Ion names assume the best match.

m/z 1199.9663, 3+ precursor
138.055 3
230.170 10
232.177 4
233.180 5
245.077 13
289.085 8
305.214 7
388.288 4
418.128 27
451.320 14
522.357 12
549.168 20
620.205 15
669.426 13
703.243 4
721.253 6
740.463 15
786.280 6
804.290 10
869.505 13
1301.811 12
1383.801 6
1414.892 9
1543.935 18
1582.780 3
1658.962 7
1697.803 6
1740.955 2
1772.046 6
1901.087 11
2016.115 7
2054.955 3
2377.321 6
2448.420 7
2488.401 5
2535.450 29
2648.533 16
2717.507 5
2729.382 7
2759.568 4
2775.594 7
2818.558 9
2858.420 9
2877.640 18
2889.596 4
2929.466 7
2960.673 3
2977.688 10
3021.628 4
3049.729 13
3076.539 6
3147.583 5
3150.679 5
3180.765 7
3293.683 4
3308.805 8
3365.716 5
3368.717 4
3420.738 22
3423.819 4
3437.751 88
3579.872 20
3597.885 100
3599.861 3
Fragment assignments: {"451.320": "y1", "522.357": "y2", "669.426": "y3", "740.463": "y4", "869.505": "y5", "1301.811": "y6", "1414.892": "y7", "1543.935": "y8", "1658.962": "y9", "1772.046": "y10", "1901.087": "y11", "2016.115": "y12", "2448.420": "y13", "2535.450": "y14", "2648.533": "y15", "2877.640": "y17", "3049.729": "y19", "3180.765": "y20", "289.085": "b2", "418.128": "b3", "549.168": "b4", "620.205": "b5", "721.253": "b6", "1582.780": "b11", "1697.803": "b12", "2054.955": "b15", "2729.382": "b18", "2858.420": "b19", "2929.466": "b20", "3076.539": "b21", "3147.583": "b22", "2759.568": "y16-17", "2960.673": "y18-18", "703.243": "b6-18", "804.290": "b7-18", "3597.885": "p", "245.077": "DE internal", "305.214": "tag ion"}
Likeliest peptide: [Acetyl]-MDEMATTQISK[TMTpro]DELDELK[TMTpro]EAFAK[TMTpro]
Estimated probability: 0.99
Calculated mass: 3596.8775 Da
Backbone bonds with an ion: 20 of 22
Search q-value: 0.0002
Source protein: Plastin-3 (Pls3, Q63598)
Species: Rattus norvegicus
Neutral mass: 3596.877 Da
Residues the ladder does not order: M1-D2, T7-Q8

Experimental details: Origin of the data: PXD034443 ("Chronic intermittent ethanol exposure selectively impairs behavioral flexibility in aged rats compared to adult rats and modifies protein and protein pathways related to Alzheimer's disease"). This one is from Rattus norvegicus. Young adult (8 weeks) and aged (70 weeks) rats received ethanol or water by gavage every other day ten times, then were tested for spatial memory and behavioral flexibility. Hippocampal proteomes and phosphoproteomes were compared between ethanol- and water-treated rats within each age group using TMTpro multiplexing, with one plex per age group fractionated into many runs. Conditions of this sample: material: hippocampus; time: aged (70 weeks old at start); tmt mix: ethanol gavage and water gavage rats; fraction: 22. Digestion protease: trypsin. The spectra were recorded on Q Exactive HF.